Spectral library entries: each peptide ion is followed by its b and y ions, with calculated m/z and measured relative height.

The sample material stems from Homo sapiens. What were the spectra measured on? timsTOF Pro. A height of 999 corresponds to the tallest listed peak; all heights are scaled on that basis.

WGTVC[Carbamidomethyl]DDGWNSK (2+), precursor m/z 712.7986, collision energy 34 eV
345.16=642 "b3"
348.19=999 "y3"
534.27=542 "y4"
591.29=542 "y5"
706.32=421 "y6"
821.34=599 "y7"
981.37=214 "y8"
1080.44=64 "y9"
1181.49=357 "y10"
1238.51=364 "y11"

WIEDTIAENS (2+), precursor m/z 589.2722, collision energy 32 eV
300.17=413 "b2"
420.17=541 "y4"
429.21=413 "b3"
645.29=413 "b5"
749.33=359 "y7"
758.37=999 "b6"
829.41=364 "b7"
958.45=521 "b8"

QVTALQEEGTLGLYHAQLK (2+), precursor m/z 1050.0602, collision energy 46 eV
329.18=706 "b3"
400.22=999 "b4"
459.29=629 "y4"
759.41=375 "y6"
929.52=215 "y8"
1042.60=237 "y9"
1057.52=127 "b10"
1200.67=331 "y11"

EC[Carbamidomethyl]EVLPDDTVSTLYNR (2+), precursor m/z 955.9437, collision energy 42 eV
289.16=355 "y2"
290.08=422 "b2"
419.12=666 "b3"
452.23=206 "y3"
518.19=679 "b4"
565.31=257 "y4"
631.28=999 "b5"
666.36=323 "y5"
728.33=171 "b6"
753.39=701 "y6"
852.46=216 "y7"
953.51=260 "y8"
1068.53=241 "y9"
1183.56=171 "y10"
1280.61=564 "y11"
1393.70=228 "y12"
1622.73=247 "b14"

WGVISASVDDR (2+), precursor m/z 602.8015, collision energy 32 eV
244.11=598 "b2"
290.15=631 "y2"
343.18=737 "b3"
405.17=442 "y3"
456.26=999 "b4"
504.24=573 "y4"
591.27=565 "y5"
662.31=679 "y6"
749.34=467 "y7"
862.43=679 "y8"
961.49=549 "y9"
1018.52=393 "y10"

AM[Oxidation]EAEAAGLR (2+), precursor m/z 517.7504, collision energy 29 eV
345.22=708 "y3"
348.12=853 "b3"
416.26=999 "y4"
487.30=562 "y5"
616.34=784 "y6"
687.38=555 "y7"
816.42=721 "y8"

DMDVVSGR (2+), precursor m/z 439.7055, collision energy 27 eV
319.17=664 "y3"
362.10=262 "b3"
418.24=524 "y4"
517.31=737 "y5"
632.34=999 "y6"

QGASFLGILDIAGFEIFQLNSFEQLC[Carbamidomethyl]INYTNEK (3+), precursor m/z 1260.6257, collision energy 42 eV
390.20=547 "y3"
491.22=999 "b5"
491.25=451 "y4"
604.31=394 "b6"
654.31=615 "y5"
661.33=711 "b7"
768.35=298 "y6"
881.44=538 "y7"
1041.47=346 "y8"
1115.61=240 "b11"

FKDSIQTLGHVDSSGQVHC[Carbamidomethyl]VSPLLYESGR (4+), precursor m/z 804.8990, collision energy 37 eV
564.30=454 "b10(2+)"
611.28=383 "y5"
640.82=718 "y11(2+)"
671.34=707 "b12(2+)"
719.37=654 "b6"
724.36=432 "y6"
837.45=561 "y7"
850.92=130 "b16(2+)"
934.50=270 "y8"
938.45=356 "y17(2+)"
968.98=292 "b18(2+)"
990.53=205 "b9"
995.97=999 "y18(2+)"
1021.53=259 "y9"
1045.50=545 "y19(2+)"
1120.60=335 "y10"
1142.54=416 "y21(2+)"
1199.08=324 "y22(2+)"
1280.63=270 "y11"

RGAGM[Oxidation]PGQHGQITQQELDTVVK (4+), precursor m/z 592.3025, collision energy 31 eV
246.18=552 "y2"
342.19=421 "b4"
345.25=395 "y3"
402.23=478 "y7(2+)"
446.30=599 "y4"
454.71=573 "b9(2+)"
483.22=834 "b10(2+)"
547.25=999 "b11(2+)"
561.32=226 "y5"
603.79=343 "b12(2+)"
637.35=374 "y11(2+)"
643.30=387 "b7"
654.32=317 "b13(2+)"
674.41=773 "y6"
718.35=799 "b14(2+)"
771.36=339 "b8"
782.38=556 "b15(2+)"
803.45=591 "y7"
846.90=443 "b16(2+)"
908.42=300 "b9"
931.51=256 "y8"
939.49=200 "y17(2+)"
965.44=113 "b10"
1041.52=321 "y19(2+)"
1059.57=334 "y9"

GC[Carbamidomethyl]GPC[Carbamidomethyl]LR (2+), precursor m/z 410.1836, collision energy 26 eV
288.20=492 "y2"
448.23=342 "y3"
545.29=292 "y4"
602.31=999 "y5"
762.34=352 "y6"

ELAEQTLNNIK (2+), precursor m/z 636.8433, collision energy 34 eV
243.13=211 "b2"
260.20=161 "y2"
314.17=94 "b3"
374.24=255 "y3"
443.21=300 "b4"
488.28=484 "y4"
571.27=105 "b5"
601.37=791 "y5"
672.32=128 "b6"
702.41=999 "y6"
785.40=181 "b7"
830.47=881 "y7"
899.45=91 "b8"
959.52=579 "y8"
1013.49=110 "b9"
1030.55=596 "y9"
1143.64=204 "y10"

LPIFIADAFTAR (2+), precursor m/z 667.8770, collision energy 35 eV
211.14=727 "b2"
324.23=751 "b3"
347.20=284 "y3"
471.30=382 "b4"
494.27=597 "y4"
565.31=662 "y5"
584.38=366 "b5"
655.42=634 "b6"
680.34=483 "y6"
751.37=942 "y7"
770.44=414 "b7"
864.46=999 "y8"
1011.53=686 "y9"
1124.61=544 "y10"
1221.66=366 "y11"